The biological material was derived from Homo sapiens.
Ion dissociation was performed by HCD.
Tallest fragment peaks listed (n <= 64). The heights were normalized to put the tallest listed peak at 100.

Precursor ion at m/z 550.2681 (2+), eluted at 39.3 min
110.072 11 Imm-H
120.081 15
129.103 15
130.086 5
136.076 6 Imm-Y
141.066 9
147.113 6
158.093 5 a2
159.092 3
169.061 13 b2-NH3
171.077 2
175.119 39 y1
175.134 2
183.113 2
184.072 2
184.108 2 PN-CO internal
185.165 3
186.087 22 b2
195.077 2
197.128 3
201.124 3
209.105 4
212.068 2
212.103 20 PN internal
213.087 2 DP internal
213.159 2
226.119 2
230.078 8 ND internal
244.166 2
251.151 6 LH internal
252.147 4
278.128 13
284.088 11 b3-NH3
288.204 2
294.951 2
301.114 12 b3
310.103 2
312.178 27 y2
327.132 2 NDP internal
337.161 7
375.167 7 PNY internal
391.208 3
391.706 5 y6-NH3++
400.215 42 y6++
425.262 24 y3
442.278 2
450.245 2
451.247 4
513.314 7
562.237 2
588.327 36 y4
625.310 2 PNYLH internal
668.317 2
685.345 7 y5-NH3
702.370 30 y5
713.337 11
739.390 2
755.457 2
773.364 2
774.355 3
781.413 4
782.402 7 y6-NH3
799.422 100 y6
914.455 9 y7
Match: ANDPNYLHR
Conf.: 99%
Could also be: none
Formula: C47H70N16O15
Precursor error: +0.9 ppm
Intensity explained: 74%
Order not shown by the fragments: A1-N2